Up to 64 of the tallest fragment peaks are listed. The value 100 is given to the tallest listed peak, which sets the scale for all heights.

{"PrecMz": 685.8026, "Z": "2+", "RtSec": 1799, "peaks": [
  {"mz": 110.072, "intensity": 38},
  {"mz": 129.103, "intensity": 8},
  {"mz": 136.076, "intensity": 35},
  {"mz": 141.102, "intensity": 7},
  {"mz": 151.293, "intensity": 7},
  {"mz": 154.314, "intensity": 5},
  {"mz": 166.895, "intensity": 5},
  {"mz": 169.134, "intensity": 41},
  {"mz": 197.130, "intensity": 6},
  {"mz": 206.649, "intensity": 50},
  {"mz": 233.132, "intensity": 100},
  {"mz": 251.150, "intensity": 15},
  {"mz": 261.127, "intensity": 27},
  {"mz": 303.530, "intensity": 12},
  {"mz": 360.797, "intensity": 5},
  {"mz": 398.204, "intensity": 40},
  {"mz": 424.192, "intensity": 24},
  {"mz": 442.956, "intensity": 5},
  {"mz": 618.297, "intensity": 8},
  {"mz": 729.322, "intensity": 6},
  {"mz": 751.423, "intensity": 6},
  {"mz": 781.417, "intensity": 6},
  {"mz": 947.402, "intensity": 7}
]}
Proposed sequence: M(+15.99)LYEAEGYHLE, probability 90%
Modified residues: oxidation on M1
Molecular formula: C61H87N13O21S
Monoisotopic mass: 1369.5860 Da
Explained intensity: 66%
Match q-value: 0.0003
Precursor neutral mass: 1369.591 Da
Matched peaks:
110.072: H immonium
136.076: Y immonium
197.130: b(2)-CH4SO
233.132: a(2)
251.150: int HL
261.127: b(2)
398.204: y(3)
424.192: b(3)
618.297: y(5)
729.322: y(6)-H2O
947.402: y(8)

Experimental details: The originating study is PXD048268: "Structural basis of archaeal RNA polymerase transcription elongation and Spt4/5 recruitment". Sample organism: Pyrococcus furiosus. The peptides come from proteins digested with trypsin. The instrument was Q Exactive HF.